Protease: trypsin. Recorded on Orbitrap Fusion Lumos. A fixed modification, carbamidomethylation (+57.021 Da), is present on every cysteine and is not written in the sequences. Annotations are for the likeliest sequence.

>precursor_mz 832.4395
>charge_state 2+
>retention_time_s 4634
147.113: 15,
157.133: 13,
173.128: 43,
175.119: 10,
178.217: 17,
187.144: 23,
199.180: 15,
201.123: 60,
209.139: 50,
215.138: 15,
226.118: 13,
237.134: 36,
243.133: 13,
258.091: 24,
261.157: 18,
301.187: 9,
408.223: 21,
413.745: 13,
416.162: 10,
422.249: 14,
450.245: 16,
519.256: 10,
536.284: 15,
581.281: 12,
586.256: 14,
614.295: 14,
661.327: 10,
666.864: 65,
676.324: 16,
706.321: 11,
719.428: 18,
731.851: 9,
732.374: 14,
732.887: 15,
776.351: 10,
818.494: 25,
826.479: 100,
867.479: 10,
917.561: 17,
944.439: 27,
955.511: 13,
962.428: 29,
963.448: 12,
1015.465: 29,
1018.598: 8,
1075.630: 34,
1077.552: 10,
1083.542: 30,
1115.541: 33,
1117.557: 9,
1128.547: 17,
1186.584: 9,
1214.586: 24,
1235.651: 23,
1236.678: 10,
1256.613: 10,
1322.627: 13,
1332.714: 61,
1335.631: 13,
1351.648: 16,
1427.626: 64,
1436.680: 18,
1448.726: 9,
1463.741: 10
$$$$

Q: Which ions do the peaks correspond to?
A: 147.113 is y1, 173.128 is a2, 201.123 is b2, 614.295 is int(PCGTVV), 666.864 is y13++, 719.428 is y7, 732.374 is y14++, 818.494 is y8, 917.561 is y9, 1018.598 is y10, 1075.630 is y11, 1235.651 is y12, 1332.714 is y13, 1463.741 is y14

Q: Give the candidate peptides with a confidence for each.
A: TVMPCGTVVTTVTAVK
Assignment confidence: almost certain

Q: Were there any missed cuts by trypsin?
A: There are none.

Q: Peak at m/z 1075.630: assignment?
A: What appears at m/z 1075.630 is y11, namely the last 11 residues (GTVVTTVTAVK), charge 1+.